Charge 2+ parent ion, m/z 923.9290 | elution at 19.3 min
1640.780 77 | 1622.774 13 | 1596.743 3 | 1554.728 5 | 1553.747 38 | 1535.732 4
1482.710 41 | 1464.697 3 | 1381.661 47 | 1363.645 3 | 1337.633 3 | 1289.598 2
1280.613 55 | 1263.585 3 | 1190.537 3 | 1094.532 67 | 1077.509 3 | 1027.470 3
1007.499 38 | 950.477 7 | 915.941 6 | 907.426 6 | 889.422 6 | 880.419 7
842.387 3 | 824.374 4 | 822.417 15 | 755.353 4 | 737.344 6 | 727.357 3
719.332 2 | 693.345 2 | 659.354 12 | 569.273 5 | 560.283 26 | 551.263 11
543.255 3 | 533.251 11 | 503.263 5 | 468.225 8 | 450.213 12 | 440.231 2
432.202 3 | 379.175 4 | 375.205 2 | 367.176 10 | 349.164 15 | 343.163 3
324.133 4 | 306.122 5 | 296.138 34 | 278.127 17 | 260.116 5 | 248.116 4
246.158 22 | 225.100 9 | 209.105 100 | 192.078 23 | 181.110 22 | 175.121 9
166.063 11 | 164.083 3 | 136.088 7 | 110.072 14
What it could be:
#1 ASHRDQEWYDAEIAR (90%)
PTMs: none
Elemental formula: C79H115N25O27
Share of listed intensity explained: 17%
Bond coverage: 5 of 14
Protein's organism: Mus musculus
Neutral mass: 1845.843 Da
Peak assignments: y1 at 175.121, y2 at 246.158, y10 at 1280.613, b3 at 296.138, b7 at 824.374, y10-NH3 at 1263.585, b3-H2O at 278.127, imm(H) at 110.072

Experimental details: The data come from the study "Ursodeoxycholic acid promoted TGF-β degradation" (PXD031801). Taxonomy: Mus musculus. The enzyme used for digestion was trypsin. The instrument in this experiment was Orbitrap Fusion Lumos; ions were fragmented by HCD.